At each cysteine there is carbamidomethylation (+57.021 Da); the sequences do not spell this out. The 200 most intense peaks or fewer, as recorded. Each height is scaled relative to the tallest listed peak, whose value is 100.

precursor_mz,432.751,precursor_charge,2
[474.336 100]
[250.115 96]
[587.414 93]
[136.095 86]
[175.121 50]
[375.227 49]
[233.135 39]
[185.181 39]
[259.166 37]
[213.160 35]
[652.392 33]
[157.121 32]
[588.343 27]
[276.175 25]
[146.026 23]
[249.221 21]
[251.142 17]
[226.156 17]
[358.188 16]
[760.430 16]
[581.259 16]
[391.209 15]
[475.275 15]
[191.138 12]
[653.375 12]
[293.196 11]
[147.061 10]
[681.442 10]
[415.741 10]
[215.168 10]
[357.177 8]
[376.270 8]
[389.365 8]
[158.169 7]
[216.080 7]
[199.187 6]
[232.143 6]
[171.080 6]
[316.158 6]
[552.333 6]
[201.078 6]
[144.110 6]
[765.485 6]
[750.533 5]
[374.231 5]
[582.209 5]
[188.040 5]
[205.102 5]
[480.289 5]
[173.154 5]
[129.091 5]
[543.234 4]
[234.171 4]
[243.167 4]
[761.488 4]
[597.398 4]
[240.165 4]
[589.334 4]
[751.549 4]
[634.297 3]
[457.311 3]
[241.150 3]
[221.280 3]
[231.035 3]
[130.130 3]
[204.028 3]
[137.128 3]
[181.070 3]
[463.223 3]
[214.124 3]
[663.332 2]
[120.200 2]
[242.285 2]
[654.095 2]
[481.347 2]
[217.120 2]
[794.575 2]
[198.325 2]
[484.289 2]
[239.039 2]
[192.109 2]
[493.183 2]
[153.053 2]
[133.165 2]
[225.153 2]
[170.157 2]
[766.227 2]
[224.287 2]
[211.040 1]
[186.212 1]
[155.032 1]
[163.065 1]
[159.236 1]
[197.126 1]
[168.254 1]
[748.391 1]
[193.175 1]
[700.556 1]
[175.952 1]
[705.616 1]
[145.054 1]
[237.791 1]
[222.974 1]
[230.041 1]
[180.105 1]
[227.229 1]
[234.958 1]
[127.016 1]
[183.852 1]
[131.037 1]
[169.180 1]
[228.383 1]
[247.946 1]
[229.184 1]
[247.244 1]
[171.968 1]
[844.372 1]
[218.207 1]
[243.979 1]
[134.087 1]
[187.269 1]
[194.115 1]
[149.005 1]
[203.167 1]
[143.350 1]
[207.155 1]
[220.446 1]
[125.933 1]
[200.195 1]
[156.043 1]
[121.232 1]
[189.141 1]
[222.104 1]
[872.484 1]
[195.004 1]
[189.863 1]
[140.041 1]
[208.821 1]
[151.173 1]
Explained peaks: y1 at 175.121, a2 at 250.115, y2 at 276.175, y3 at 375.227, b3 at 391.209, y5 at 587.414, b5 at 589.334
Call: NYLVVTR
Confidence: 0.99
Competing matches: none in contention
Modifications: none | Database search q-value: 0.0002 | Protein match: Acyl-acyl-carrier protein desaturase DesA2 (desA2, I7GF12)

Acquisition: Derived from Mycolicibacterium smegmatis. Whole-cell proteomics of Mycobacterium smegmatis wild type and a nagA deletion mutant grown in 7H9 medium to mid-exponential phase. The study asks how loss of the GlcNAc-6-P deacetylase NagA changes cell wall related protein abundance. Sample details: material: whole cells; medium: Middlebrook 7H9; time: mid-exponential phase (OD600 0.8); genotype: wild type. Protease: trypsin. MS used: Orbitrap Fusion.